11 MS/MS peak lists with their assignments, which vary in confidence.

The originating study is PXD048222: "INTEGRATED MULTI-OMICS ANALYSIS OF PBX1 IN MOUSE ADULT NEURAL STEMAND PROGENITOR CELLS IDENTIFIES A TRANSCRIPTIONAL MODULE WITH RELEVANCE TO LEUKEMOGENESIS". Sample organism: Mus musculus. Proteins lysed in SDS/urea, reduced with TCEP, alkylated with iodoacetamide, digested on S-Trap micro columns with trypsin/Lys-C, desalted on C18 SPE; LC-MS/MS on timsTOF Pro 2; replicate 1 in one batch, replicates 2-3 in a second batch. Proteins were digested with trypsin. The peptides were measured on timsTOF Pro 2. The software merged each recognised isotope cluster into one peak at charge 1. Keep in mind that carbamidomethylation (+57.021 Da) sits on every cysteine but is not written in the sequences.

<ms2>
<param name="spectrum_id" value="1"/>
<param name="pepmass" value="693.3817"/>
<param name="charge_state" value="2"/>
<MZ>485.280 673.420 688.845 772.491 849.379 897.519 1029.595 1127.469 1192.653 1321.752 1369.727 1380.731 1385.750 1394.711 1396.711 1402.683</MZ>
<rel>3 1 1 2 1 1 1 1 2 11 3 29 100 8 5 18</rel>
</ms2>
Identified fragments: 485.280: y5; 897.519: y9; 1385.750: p
Match: DM[Oxidation]LLANKVPAAAR
Confidence: toss-up
Observed mass: 1384.749 Da

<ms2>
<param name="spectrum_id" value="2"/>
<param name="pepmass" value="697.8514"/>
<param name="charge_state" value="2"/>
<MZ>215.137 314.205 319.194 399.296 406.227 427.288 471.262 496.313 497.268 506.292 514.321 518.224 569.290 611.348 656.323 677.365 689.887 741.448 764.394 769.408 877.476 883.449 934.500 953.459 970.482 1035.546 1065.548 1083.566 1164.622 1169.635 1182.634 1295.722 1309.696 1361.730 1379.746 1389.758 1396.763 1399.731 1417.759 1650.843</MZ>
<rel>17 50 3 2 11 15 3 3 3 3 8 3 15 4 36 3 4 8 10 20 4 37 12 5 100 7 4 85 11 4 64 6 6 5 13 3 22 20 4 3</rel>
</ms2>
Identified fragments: 506.292: y4; 677.365: y6; 764.394: y7; 877.476: y8; 934.500: y9; 1035.546: y10; 518.224: b5
Match: MDITGLSGNPYVK
Confidence: very likely
Elemental formula: C61H99N15O20S
Monoisotopic mass: 1393.6912 Da
Observed mass: 1393.688 Da

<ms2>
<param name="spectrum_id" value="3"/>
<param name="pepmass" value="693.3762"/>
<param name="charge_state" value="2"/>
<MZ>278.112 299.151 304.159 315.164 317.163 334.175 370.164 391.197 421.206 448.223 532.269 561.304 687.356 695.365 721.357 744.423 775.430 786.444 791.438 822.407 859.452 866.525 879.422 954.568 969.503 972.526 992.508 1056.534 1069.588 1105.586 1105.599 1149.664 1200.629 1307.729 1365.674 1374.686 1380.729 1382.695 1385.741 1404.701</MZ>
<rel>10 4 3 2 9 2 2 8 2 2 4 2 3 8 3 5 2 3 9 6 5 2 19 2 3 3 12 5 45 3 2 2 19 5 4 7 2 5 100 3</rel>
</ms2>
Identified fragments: 304.159: y2; 532.269: y4; 744.423: y6; 859.452: y7; 972.526: y8; 1069.588: y9; 1200.629: y10; 317.163: b3; 299.151: b3-H2O; 1385.741: p
Match: GKMPIDLVIDER
Confidence: likely
Other candidates: GKMPIDLVIEDR [long shot]
Different peptides fit this precursor.
Observed mass: 1384.738 Da

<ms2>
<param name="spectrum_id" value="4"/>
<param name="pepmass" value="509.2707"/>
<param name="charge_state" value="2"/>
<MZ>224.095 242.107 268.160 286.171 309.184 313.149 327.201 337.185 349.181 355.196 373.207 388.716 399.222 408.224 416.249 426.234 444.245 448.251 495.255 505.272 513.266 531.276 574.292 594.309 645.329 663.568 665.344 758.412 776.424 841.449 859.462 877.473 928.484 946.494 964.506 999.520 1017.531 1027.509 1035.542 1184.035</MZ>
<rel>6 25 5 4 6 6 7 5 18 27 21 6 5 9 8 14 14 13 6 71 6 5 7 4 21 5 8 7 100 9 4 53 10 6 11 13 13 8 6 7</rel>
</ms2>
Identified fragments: no ion series assigned
Match: no confident match
Observed mass: 1016.527 Da

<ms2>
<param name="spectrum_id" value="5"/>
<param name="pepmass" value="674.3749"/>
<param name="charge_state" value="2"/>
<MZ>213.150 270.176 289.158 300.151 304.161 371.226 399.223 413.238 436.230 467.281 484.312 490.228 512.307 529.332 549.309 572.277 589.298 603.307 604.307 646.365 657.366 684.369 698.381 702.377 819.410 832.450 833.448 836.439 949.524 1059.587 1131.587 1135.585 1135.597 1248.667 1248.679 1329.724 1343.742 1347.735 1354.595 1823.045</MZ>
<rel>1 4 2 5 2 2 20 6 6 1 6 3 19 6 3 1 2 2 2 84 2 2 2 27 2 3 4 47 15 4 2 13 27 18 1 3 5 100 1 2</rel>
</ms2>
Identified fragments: no ion series assigned
Match: no reliable match
Observed mass: 1346.735 Da

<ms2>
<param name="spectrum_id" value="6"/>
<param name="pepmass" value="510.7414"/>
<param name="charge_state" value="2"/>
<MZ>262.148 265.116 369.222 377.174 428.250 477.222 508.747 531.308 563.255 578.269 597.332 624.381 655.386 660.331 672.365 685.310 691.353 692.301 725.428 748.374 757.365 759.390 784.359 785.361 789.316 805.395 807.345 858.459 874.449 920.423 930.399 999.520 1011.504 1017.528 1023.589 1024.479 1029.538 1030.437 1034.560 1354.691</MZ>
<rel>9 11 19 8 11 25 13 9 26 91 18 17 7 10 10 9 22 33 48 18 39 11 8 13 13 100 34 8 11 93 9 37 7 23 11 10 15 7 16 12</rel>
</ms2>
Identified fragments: 262.148: y2; 377.174: y3; 563.255: y4; 692.301: y5; 789.316: y6-NH3
Match: TLNEWDSR
Confidence: very likely
Elemental formula: C43H65N13O16
Monoisotopic mass: 1019.4672 Da
Observed mass: 1019.468 Da

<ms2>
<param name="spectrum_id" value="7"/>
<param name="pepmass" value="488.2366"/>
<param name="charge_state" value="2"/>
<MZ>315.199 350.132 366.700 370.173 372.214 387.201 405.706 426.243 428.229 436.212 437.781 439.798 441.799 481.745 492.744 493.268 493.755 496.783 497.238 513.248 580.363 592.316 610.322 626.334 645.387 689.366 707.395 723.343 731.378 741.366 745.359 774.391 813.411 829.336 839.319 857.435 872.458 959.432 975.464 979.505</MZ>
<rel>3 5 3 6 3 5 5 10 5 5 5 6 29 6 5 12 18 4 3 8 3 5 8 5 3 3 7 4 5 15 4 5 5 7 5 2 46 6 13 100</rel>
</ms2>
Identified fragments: 513.248: y4; 626.334: y5; 741.366: y6; 350.132: b3; 723.343: y6-H2O; 975.464: p
Match: YADLSHNR
Confidence: toss-up
Observed mass: 974.459 Da

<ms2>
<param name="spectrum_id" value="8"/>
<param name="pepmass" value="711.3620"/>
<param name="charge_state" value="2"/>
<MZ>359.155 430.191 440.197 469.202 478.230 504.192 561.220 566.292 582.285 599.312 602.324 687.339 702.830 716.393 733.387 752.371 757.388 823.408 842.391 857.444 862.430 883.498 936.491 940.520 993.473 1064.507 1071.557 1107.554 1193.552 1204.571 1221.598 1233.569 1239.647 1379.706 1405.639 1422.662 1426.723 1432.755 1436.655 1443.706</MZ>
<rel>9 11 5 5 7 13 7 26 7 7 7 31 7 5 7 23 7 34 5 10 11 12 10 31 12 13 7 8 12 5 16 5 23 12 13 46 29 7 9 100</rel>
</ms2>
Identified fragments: 823.408: y6; 936.491: y7; 599.312: b5; 469.202: b4-NH3; 582.285: b5-NH3
Match: EKNNLIM[Oxidation]M[Oxidation]LQR
Confidence: long shot
Observed mass: 1420.709 Da

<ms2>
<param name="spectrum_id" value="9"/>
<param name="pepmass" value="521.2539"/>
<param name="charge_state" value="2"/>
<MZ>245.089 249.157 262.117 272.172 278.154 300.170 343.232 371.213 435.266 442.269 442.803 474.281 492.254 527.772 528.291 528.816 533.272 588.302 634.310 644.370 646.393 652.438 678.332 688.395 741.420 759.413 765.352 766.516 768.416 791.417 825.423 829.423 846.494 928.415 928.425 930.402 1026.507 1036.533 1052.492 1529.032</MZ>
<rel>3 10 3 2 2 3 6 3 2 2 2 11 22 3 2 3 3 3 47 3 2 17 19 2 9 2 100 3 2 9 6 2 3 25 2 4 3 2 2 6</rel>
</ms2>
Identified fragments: no ion series assigned
Match: not identified
Observed mass: 1040.493 Da

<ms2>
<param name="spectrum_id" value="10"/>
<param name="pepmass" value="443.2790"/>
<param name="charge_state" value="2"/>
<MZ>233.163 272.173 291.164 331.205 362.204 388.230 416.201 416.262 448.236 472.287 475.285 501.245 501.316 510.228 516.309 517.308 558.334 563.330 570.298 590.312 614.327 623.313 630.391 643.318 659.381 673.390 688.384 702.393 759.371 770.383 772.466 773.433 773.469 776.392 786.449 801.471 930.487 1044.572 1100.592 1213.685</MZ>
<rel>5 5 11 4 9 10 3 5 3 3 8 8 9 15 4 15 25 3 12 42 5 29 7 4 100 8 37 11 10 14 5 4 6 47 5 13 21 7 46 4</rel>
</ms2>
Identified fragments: 331.205: y3; 388.230: y4; 501.316: y5; 558.334: y6; 659.381: y7; 772.466: y8
Match: LITGLGVGR
Confidence: near certain
Elemental formula: C39H72N12O11
Monoisotopic mass: 884.5444 Da
Observed mass: 884.543 Da

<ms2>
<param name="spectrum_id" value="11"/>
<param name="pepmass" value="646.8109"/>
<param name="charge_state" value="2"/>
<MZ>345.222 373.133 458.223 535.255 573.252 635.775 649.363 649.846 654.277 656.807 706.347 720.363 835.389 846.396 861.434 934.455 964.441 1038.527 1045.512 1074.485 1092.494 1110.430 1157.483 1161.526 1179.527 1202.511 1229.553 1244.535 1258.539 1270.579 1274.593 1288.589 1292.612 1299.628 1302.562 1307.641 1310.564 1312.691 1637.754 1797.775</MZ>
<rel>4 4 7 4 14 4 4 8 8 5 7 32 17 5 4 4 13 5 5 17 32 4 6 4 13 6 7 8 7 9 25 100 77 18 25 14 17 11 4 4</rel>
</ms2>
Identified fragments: no ion series assigned
Match: no confident match
Observed mass: 1291.607 Da